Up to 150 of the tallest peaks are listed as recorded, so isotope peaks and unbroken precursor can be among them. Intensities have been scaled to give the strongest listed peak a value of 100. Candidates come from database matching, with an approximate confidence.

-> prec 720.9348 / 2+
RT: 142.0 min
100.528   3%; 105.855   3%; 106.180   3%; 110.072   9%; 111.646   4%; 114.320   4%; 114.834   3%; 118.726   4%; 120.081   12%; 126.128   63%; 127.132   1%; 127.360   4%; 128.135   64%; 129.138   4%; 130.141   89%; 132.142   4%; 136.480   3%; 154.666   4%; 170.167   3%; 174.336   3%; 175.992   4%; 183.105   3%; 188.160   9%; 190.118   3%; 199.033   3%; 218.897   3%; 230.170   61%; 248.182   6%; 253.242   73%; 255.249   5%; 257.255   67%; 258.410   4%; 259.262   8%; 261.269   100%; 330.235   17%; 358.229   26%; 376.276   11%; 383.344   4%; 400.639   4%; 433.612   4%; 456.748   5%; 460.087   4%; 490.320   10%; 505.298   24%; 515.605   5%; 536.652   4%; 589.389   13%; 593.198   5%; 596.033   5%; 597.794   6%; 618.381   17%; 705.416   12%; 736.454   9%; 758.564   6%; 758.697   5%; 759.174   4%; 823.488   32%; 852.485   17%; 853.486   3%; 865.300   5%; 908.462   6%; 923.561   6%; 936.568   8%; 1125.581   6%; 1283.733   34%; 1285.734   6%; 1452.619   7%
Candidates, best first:
1. [TMT6plex]-QFISFVNK[TMT6plex] (confident)
Calculated mass: 1439.8542 Da | Matched intensity: 51% | Bond coverage: 7 of 7 | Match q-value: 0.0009 | Protein's organism: Mytilus galloprovincialis | Observed mass: 1439.855 Da | Order not fixed by the main ion series: none
Fragment ions: 130.141: reporter, 128.135: reporter, 126.128: reporter, 230.170: intact tag, 823.488: y5, 358.229: b1, 505.298: b2, 618.381: b3, 330.235: a1, 852.485: b5, 589.389: y3, 705.416: b4, 120.081: F immonium, 376.276: y1, 490.320: y2, 736.454: y4, 936.568: y6, 129.138: reporter, 853.486: b5+i, 127.132: reporter

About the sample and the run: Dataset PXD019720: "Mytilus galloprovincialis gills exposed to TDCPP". Source organism: Mytilus galloprovincialis. The sample: run type: fraction series; material: gills; mixed conditions: control, solvent control (acetone) and TDCPP 10 µg/L at 7 and 28 days; extract: high pH reversed-phase peptide fraction; fraction: fraction 8. The proteins were cleaved with trypsin. Mass spectrometer used: LTQ Orbitrap Elite.